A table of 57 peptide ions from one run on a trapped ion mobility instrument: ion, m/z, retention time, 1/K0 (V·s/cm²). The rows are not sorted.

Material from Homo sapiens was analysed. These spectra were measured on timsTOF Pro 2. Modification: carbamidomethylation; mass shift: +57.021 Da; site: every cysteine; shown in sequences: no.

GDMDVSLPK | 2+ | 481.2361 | 53.4 min | 0.841
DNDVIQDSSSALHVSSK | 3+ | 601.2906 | 55.4 min | 0.905
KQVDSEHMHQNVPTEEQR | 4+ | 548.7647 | 24.2 min | 0.818
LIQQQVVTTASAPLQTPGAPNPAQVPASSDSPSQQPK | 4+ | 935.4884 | 72.5 min | 1.179
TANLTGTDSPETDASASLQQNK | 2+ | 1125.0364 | 53.1 min | 1.246
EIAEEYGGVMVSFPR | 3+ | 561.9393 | 78.0 min | 0.885
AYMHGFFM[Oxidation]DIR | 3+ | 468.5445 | 62.4 min | 0.810
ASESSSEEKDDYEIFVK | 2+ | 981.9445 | 55.4 min | 1.236
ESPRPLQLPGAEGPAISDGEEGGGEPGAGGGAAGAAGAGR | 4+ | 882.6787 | 65.0 min | 1.099
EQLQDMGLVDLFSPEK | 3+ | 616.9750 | 94.1 min | 0.888
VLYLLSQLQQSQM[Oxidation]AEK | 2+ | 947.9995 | 78.9 min | 1.166
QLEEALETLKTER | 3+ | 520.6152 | 58.4 min | 0.880
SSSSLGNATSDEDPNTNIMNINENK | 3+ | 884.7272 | 61.4 min | 1.002
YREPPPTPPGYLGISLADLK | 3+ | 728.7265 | 81.6 min | 0.918
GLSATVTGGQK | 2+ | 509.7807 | 59.0 min | 0.885
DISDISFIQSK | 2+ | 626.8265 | 71.2 min | 0.964
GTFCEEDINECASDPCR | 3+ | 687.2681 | 52.1 min | 0.915
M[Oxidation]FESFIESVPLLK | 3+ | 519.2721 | 93.5 min | 0.853
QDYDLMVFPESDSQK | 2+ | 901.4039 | 75.5 min | 1.111
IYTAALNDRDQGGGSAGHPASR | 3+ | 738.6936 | 33.0 min | 1.018
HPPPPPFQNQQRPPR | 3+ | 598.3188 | 31.1 min | 0.920
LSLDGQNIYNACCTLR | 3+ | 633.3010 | 69.6 min | 0.891
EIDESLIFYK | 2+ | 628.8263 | 74.4 min | 0.952
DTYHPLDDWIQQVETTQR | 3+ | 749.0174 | 84.0 min | 0.932
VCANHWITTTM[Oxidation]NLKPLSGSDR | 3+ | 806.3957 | 59.0 min | 1.037
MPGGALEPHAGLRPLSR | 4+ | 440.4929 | 52.8 min | 0.835
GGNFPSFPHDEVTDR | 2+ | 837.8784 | 57.2 min | 1.077
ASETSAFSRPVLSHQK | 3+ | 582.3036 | 36.0 min | 0.904
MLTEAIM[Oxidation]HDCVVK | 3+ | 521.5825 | 52.4 min | 0.850
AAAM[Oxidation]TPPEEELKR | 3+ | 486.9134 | 33.0 min | 0.828
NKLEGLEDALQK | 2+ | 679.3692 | 55.1 min | 1.000
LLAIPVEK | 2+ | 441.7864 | 60.1 min | 0.826
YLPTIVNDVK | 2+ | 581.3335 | 62.9 min | 0.955
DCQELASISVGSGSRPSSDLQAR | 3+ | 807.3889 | 59.0 min | 1.073
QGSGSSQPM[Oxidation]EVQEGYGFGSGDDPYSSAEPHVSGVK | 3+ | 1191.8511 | 62.3 min | 1.104
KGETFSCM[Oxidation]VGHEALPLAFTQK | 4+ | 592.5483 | 65.6 min | 0.889
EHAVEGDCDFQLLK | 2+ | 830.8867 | 58.7 min | 1.083
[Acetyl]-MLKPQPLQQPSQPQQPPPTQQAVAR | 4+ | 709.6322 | 64.1 min | 0.972
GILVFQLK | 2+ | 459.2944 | 76.7 min | 0.846
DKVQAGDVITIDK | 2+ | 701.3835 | 50.2 min | 1.000
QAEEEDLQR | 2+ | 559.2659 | 32.1 min | 0.897
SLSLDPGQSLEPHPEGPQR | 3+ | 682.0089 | 59.9 min | 0.958
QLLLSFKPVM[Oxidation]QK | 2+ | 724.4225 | 62.2 min | 1.086
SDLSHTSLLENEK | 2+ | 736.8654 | 45.0 min | 1.029
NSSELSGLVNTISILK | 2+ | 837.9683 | 92.3 min | 1.105
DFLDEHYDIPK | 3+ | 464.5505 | 66.3 min | 0.805
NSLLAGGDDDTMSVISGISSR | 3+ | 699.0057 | 82.2 min | 0.991
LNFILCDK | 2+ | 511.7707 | 65.8 min | 0.868
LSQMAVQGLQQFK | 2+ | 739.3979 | 65.0 min | 1.051
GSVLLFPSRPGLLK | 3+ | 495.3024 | 73.1 min | 0.811
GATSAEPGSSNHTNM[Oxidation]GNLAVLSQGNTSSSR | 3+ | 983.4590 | 45.3 min | 1.024
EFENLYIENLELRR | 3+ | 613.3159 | 76.3 min | 0.906
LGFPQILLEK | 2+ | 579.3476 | 84.5 min | 0.918
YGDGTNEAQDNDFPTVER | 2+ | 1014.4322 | 55.0 min | 1.163
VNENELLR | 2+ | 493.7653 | 43.5 min | 0.868
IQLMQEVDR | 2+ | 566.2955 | 56.2 min | 0.923
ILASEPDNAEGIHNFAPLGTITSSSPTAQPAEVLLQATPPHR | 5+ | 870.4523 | 89.1 min | 1.112